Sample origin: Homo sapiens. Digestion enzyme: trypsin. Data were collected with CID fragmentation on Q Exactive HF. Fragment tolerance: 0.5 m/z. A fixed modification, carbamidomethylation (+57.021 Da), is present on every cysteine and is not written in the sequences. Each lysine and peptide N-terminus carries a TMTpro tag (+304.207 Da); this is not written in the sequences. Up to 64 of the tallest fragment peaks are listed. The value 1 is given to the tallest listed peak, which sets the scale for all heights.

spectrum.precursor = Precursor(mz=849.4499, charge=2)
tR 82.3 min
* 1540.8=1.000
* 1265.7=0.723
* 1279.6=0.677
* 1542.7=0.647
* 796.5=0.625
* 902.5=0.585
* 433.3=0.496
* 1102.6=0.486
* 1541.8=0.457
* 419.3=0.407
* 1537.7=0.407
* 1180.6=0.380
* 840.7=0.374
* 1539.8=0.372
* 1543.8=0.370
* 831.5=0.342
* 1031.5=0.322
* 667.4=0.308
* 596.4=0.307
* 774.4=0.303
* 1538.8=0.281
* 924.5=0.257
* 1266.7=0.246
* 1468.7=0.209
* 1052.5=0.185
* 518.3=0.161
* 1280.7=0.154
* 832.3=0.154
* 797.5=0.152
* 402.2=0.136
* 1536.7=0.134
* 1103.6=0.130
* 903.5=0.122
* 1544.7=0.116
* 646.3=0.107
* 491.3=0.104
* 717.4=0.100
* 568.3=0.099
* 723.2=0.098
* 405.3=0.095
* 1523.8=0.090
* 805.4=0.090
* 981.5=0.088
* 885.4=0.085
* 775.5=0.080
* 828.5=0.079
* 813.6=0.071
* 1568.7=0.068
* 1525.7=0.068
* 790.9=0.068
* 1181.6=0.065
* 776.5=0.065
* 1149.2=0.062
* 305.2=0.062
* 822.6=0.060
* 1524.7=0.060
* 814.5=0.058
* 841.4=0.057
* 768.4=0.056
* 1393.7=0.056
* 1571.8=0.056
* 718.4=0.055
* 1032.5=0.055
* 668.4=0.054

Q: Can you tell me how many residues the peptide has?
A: 12 residues in total.

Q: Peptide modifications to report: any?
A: None.

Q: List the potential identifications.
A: QYAEQGAQVPFR, 99%

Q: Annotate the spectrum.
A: y11 at 1265.7, b9 at 1279.6, b4 at 796.5, y8 at 902.5, b1 at 433.3, y10 at 1102.6, y3 at 419.3, b8 at 1180.6, parent-H2O^2 at 840.7, y9 at 1031.5, b3 at 667.4, b2 at 596.4, y7 at 774.4, b5 at 924.5, y11 isotope at 1266.7, b7 at 1052.5, y4 at 518.3, b9 isotope at 1280.7, b4 isotope at 797.5, y3-NH3 at 402.2, y10 isotope at 1103.6, y8 isotope at 903.5, y5 at 646.3, y6 at 717.4, a2 at 568.3, a1 at 405.3, b11 at 1523.8, b6 at 981.5, y8-NH3 at 885.4, y7 isotope at 775.5, b8 isotope at 1181.6, y2-NH3 at 305.2, b11 isotope at 1524.7, a4 at 768.4, y6 isotope at 718.4, y9 isotope at 1032.5, b3 isotope at 668.4